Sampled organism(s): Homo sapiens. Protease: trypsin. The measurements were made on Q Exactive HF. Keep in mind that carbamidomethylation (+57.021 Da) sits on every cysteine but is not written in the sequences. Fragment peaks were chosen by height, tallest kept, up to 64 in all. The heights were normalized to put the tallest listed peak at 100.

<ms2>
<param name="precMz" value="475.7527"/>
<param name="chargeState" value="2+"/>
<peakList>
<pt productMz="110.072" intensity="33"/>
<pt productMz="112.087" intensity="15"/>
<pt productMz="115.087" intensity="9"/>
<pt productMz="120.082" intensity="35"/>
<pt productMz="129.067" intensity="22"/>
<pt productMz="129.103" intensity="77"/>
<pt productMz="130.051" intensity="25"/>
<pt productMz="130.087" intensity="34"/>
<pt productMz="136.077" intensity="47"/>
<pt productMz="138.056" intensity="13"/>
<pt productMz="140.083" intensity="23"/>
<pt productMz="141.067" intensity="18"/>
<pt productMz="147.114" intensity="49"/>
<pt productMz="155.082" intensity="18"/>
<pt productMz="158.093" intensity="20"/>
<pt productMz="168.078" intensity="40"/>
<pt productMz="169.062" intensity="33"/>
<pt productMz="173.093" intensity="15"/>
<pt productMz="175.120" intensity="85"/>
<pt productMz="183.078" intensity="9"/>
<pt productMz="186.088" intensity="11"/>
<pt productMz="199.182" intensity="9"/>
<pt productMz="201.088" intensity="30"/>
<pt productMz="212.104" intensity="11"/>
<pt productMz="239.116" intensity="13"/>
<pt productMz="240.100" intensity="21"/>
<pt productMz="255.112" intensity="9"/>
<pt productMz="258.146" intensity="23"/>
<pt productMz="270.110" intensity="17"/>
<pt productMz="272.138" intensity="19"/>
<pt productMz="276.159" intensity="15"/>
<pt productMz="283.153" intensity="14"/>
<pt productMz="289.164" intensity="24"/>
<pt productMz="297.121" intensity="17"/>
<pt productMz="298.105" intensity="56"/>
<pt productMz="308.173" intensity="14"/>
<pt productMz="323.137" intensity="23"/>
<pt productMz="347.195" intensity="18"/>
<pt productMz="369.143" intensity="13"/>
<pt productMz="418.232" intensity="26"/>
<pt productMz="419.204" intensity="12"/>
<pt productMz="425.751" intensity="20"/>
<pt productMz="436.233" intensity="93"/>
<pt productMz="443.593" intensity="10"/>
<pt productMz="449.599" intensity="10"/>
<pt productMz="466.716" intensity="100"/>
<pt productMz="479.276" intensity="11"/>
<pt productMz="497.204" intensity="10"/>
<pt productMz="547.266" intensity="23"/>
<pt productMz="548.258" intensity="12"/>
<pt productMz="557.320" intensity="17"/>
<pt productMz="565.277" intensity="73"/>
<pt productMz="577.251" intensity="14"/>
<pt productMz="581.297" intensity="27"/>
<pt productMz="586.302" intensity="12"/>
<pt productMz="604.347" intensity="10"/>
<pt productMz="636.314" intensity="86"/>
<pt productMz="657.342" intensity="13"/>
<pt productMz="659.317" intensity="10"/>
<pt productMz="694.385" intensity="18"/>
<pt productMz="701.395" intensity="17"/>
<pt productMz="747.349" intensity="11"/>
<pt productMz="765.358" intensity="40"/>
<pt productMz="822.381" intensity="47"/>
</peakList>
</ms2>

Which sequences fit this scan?
QQIYAAEK
Conf.: 0.99
Also possible: none found

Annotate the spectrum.
y1+ at 147.11, y2+ at 276.16, y3+ at 347.20, y4+ at 418.23, y5+ at 581.30, y6+ at 694.39, y1-H2O+ at 129.10, y1-NH3+ at 130.09, y2-H2O+ at 258.15, b2-H2O+ at 239.12, b2-NH3+ at 240.10, b5-H2O+ at 586.30, b6-H2O+ at 657.34, immonium Y at 136.08

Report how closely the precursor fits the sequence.
Error +4.2 ppm vs. calculated m/z 475.7507.

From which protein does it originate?
Desmoplakin (DSP, P15924), residues 2084 to 2091.

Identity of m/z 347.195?
That's y3+ at m/z 347.195, in other words the last 3 residues (AEK), charge 1+.